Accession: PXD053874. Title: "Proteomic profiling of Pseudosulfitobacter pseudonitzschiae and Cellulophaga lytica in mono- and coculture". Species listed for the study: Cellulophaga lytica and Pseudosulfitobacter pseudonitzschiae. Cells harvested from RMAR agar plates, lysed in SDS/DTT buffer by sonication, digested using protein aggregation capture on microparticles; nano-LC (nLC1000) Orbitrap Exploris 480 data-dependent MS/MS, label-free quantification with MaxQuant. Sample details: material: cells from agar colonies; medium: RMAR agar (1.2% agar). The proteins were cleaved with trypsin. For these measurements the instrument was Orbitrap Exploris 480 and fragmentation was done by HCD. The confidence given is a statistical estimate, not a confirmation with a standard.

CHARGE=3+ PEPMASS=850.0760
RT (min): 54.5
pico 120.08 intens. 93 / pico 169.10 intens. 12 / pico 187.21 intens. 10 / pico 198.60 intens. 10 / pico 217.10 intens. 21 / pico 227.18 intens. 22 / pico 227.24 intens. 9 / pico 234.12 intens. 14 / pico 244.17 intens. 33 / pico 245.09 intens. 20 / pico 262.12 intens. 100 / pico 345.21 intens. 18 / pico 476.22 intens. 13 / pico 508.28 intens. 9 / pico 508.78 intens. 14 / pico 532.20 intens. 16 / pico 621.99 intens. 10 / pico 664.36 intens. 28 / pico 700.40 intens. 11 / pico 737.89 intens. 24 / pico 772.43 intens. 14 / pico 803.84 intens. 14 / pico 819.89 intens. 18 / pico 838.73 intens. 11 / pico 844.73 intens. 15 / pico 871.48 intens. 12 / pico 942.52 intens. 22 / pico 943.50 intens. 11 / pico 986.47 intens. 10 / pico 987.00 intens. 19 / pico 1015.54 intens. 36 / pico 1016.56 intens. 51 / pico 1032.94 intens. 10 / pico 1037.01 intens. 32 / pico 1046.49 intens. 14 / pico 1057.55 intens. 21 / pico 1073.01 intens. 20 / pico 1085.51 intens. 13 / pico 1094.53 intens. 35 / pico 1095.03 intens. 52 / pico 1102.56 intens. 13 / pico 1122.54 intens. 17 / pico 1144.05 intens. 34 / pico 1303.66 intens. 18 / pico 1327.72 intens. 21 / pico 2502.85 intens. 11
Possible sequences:
#1 FNVDTSFVDITTIDAVENAITPK plus a calcium ion in place of two protons (+37.947 Da), site not determined - good
From protein: Cystathionine gamma-lyase (Celly_3025, F0RCW0)
Protein positions: 122-144
Neutral mass: 2547.206 Da
Marked peaks: y2 = 244.17; y3 = 345.21; y7 = 772.43; y8 = 871.48; y9 = 942.52; y10 = 1057.55; y15^2 = 819.89; y18^2 = 986.47; y19^2 = 1037.01; y20^2 = 1094.53; y21^2 = 1144.05; b2 = 262.12; b4 = 476.22; y20-H2O^2 = 1085.51; b2-NH3 = 245.09; a2 = 234.12; Imm-F = 120.08; y20^2 isotope = 1095.03